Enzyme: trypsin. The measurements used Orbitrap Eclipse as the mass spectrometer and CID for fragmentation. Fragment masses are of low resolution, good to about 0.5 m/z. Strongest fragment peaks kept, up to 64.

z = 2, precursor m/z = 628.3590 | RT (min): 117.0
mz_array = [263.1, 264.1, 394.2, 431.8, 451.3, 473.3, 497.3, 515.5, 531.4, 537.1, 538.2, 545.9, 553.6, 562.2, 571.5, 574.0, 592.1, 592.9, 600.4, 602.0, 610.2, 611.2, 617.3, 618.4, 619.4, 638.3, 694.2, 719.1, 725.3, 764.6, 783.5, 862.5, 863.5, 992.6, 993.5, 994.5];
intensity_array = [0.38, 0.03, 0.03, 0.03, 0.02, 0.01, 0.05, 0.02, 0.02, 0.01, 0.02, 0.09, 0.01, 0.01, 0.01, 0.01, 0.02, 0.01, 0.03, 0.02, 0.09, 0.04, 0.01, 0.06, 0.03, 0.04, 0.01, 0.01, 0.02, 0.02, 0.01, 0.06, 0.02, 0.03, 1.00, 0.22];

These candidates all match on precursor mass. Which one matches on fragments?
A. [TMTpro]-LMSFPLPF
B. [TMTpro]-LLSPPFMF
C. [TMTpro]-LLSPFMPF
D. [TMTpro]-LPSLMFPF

Option C. Matches among the b and y ions: 4 for A, 4 for B, 8 for C and 4 for D.

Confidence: secure
Fragment assignments: 263.1 [y2], 394.2 [y3], 531.4 [b2], 600.4 [b3-H2O], 618.4 [b3], 638.3 [y5], 862.5 [b5], 863.5 [b5 isotope], 993.5 [b6], 994.5 [b6 isotope]